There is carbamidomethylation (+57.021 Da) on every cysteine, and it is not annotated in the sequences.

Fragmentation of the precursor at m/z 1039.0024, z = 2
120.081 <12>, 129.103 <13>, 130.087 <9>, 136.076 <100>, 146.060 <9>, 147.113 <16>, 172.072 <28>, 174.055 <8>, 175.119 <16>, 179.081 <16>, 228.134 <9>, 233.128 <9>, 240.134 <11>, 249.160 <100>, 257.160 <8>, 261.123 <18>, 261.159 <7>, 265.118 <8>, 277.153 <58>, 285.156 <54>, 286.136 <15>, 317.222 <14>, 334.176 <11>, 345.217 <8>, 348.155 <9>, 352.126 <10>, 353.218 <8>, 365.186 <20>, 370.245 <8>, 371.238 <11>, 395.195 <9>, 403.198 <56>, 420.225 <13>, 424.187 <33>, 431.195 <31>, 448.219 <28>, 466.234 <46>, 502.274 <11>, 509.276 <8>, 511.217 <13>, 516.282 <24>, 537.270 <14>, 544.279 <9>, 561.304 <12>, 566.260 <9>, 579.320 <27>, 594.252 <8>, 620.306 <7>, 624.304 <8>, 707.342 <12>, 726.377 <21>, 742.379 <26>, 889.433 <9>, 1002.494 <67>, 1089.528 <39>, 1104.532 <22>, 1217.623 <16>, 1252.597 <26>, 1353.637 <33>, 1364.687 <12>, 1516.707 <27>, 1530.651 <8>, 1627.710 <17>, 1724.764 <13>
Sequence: YIGNLYTYSPYYITSMK (confidence 99%)
Precursor error: -0.6 ppm; Intensity explained: 68%; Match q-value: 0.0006; Residues whose order the peaks leave open: Y1-I2, P10-Y11, S15-M16
Matched peaks: 129.103 [y1-H2O]; 130.087 [y1-NH3]; 136.076 [imm. Y]; 147.113 [y1]; 172.072 [internal-GN]; 228.134 [internal-NL]; 249.160 [a2]; 261.123 [y2-NH3]; 265.118 [internal-YT]; 277.153 [b2]; 285.156 [internal-IGN]; 334.176 [b3]; 348.155 [y3-NH3]; 365.186 [y3]; 420.225 [a4]; 424.187 [internal-PYY]; 431.195 [b4-NH3]; 448.219 [b4]; 466.234 [y4]; 511.217 [internal-YSPY]; 537.270 [internal-PYYI]; 544.279 [b5-NH3]; 561.304 [b5]; 579.320 [y5]; 707.342 [b6-NH3]; 742.379 [y6]; 1002.494 [y8]; 1089.528 [y9]; 1252.597 [y10]; 1353.637 [y11]; 1516.707 [y12]

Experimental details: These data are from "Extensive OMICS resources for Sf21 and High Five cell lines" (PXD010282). The study covers Spodoptera frugiperda and Trichoplusia ni. Sample conditions: strain: Sf21; material: cells; extract: tryptic peptides, high pH reversed-phase prefractionated; method: MaxQuant Andromeda peak list, HCD FTMS. Protein cleavage by trypsin. Fragment peaks have been charge-reduced to 1+ wherever their charge could be determined.